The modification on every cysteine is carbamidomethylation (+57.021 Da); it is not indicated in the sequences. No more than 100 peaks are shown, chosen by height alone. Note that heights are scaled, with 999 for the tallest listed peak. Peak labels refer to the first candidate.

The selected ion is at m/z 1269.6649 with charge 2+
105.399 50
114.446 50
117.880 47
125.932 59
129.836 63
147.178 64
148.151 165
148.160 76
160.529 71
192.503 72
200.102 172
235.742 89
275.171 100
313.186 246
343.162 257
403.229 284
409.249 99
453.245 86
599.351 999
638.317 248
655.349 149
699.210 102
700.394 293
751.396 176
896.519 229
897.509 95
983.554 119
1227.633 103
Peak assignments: 275.171 -> y2 +QK | 403.229 -> y4 +GA | 599.351 -> y6 +PV | 700.394 -> y7 +T | 896.519 -> y9 +PV | 983.554 -> y10 +S | 200.102 -> b2 +QA | 313.186 -> b3 +I | 655.349 -> b6 +IND | 409.249 -> b4-NH3 | 638.317 -> b6-NH3 | 751.396 -> b7-NH3 | 343.162 -> int IND | 453.245 -> int PVGAQ
Best candidate: QAIINDLMQLTAENSPVTPVGAQK
Estimated probability: 90%
Modifications: none | Calculated mass: 2537.3159 Da | Error: -0.3 ppm | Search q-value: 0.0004 | Precursor neutral mass: 2537.315 Da | Residues whose order the peaks leave open: Q1-A2, I4-D6, L7-N14, P16-V17, P19-V20, G21-A22, Q23-K24

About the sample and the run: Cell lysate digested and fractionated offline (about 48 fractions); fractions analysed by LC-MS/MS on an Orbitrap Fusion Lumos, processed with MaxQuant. Digestion: trypsin. The data come from Orbitrap Fusion Lumos.